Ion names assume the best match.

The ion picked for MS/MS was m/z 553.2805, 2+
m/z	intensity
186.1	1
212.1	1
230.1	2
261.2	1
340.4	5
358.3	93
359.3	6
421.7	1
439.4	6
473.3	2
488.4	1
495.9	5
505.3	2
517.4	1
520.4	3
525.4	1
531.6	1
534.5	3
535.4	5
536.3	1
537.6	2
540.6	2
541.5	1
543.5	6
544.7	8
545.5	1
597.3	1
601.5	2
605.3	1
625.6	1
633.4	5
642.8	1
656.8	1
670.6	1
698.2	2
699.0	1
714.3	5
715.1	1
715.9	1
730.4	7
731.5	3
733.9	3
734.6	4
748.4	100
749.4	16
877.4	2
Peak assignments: 748.4 (b6+); 358.3 (y4+); 749.4 (b6+ isotope); 359.3 (y4+ isotope); 439.4 (y8++); 633.4 (b5+); 340.4 (y4-H2O+); 495.9 (y9++); 505.3 (b4+); 877.4 (y8+)
Interpretation: DLFEKDPGGK (prob. 99%)
Modifications: none
Matched intensity: 74%
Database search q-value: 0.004
From protein: Peroxiredoxin-5 (CGI_10027917, K1R7F8)
Cleavage: one end was not made by the enzyme
Order taken from the database: F3-E4, P7-K10

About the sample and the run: Species: Magallana gigas. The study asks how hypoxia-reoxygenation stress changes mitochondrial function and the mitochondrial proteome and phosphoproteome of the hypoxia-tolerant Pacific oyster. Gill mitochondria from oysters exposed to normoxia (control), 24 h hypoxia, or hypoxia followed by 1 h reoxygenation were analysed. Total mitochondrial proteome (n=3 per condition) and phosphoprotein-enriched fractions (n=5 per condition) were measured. The sample: material: gill mitochondria. Peptides were generated by digestion with trypsin. Fragmentation mode: CID. The fragment scans are low resolution (about ±0.5 m/z).